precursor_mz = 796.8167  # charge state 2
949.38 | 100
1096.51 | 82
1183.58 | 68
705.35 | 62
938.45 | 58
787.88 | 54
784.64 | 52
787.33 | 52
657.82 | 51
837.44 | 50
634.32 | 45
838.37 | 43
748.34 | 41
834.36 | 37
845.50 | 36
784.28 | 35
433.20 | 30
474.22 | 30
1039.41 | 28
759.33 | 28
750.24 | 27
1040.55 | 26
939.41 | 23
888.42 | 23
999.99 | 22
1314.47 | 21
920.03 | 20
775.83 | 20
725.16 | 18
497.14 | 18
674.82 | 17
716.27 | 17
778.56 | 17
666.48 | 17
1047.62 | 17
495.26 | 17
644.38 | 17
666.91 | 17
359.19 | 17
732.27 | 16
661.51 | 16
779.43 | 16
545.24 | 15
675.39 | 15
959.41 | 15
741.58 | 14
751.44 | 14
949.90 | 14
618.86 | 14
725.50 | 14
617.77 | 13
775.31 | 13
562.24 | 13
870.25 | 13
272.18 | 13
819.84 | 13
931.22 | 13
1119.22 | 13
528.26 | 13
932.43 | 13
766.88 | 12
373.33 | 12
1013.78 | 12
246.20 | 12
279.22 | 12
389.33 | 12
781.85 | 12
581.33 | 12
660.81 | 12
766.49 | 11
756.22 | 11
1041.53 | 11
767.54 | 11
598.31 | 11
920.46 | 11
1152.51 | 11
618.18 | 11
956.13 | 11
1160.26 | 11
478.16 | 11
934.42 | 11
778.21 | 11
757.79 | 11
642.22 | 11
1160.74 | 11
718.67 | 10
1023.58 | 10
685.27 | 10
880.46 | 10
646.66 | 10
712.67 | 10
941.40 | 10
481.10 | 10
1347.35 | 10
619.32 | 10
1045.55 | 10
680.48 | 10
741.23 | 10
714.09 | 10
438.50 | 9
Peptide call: YDMSFDEAC(+57.02)DLAR
Confidence in the match: 99%
Mass error: -5.9 ppm; Explained intensity: 34%; Precursor neutral mass: 1591.619 Da; Order not fixed by the main ion series: Y1-D2, A12-R13
Ions assigned: [(246.20, "y2"), (359.19, "y3"), (474.22, "y4"), (634.32, "y5"), (705.35, "y6"), (834.36, "y7"), (949.38, "y8"), (1096.51, "y9"), (1183.58, "y10"), (1314.47, "y11"), (657.82, "y11(2+)"), (279.22, "b2"), (497.14, "b4"), (644.38, "b5"), (759.33, "b6"), (888.42, "b7"), (959.41, "b8"), (741.23, "b6-H2O"), (941.40, "b8-H2O"), (787.88, "prec-H2O(2+)")]

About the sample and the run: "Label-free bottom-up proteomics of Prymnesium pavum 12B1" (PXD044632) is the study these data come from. Sample source (organism): Prymnesium parvum. The sample: strain: 12B1; material: lyophilized cell pellet; extract: tryptic peptides (urea/SDS lysate). Digest: trypsin. Which instrument and fragmentation? Orbitrap Fusion and CID. Fragment m/z values are accurate only to about 0.5.